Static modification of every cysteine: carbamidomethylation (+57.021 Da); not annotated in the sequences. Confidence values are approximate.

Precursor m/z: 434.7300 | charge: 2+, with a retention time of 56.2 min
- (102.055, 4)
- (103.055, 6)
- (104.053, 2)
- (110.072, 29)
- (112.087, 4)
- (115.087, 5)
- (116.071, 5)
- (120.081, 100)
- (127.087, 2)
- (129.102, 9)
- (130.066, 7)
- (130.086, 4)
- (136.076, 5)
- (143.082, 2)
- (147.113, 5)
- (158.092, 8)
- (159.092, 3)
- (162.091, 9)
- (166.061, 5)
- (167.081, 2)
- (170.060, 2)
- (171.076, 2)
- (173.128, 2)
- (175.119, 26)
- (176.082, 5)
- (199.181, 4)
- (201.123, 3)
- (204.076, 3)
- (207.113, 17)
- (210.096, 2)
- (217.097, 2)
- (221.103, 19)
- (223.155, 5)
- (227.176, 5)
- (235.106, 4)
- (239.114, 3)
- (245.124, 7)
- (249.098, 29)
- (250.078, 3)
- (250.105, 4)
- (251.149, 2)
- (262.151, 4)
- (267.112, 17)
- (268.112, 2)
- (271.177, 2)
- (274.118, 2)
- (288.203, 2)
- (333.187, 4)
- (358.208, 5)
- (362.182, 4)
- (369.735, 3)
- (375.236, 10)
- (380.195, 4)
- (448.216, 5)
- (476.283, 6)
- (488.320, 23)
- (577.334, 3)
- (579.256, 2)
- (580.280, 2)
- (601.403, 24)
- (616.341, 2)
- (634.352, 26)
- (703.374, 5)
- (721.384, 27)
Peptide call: FSGTTSLR
Conf.: 0.99
Not ruled out: none in contention
Error: +0.5 ppm
Share of listed intensity explained: 47%
Bond coverage: 7 of 7
Observed mass: 867.445 Da
Fragment matches: y1 (175.119) | y2 (288.203) | y3 (375.236) | y4 (476.283) | y5 (577.334) | y6 (634.352) | y7 (721.384) | b2 (235.106) | y1-NH3 (158.092) | y2-NH3 (271.177) | y3-NH3 (358.208) | y6-H2O (616.341) | y7-H2O (703.374) | b2-H2O (217.097) | b3-H2O (274.118) | a2 (207.113) | internal SL-CO (173.128) | internal SL (201.123) | imm. R-NH3 (112.087) | imm. F (120.081)

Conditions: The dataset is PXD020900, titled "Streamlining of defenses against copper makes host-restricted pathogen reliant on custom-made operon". The sample originates from Bordetella bronchiseptica. Sample details: material: cells; medium: Stainer-Scholte medium. The peptides result from digestion with trypsin. Acquisition instrument: Q Exactive.